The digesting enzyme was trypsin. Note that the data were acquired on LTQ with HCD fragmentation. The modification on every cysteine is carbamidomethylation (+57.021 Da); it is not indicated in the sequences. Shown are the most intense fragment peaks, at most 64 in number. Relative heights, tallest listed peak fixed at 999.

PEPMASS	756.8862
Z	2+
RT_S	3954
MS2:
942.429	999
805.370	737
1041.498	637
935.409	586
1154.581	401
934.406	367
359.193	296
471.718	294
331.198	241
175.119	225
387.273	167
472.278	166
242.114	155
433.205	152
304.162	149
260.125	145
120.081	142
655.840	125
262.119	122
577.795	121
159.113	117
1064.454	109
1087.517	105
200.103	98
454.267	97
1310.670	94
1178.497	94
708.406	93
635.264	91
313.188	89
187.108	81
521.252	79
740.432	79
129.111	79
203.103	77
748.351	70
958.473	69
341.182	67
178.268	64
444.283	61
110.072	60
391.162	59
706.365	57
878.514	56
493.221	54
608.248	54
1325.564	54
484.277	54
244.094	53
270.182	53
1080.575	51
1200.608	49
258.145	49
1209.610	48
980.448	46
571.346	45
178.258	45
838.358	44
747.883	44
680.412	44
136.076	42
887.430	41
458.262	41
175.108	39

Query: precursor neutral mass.
That works out to 1511.758 Da: (m/z − 1.00728) × 2.

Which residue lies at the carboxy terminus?
R = arginine.

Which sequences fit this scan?
* TTGVIVHGLSDEER 0.99

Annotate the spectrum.
| m/z | ion |
|---|---|
| 110.072 | imm H |
| 175.108 | a2 |
| 175.119 | y1 |
| 203.103 | b2 |
| 242.114 | b3-H2O |
| 258.145 | internal TGV |
| 260.125 | b3 |
| 270.182 | internal GVI |
| 304.162 | y2 |
| 331.198 | a4 |
| 341.182 | b4-H2O |
| 359.193 | b4 |
| 433.205 | y3 |
| 444.283 | a5 |
| 454.267 | b5-H2O |
| 471.718 | y8 2+ |
| 472.278 | b5 |
| 521.252 | y9 2+ |
| 571.346 | b6 |
| 577.795 | y10 2+ |
| 635.264 | y5 |
| 655.840 | y12 2+ |
| 680.412 | a7 |
| 706.365 | y13 2+ |
| 708.406 | b7 |
| 747.883 | prec-H2O 2+ |
| 748.351 | y6 |
| 805.370 | y7 |
| 878.514 | b9 |
| 942.429 | y8 |
| 1041.498 | y9 |
| 1080.575 | b11 |
| 1154.581 | y10 |
| 1209.610 | b12 |
| 1310.670 | y12 |

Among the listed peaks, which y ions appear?
y1, y2, y3, y5, y6, y7, y8, y9, y10, y12 and y13.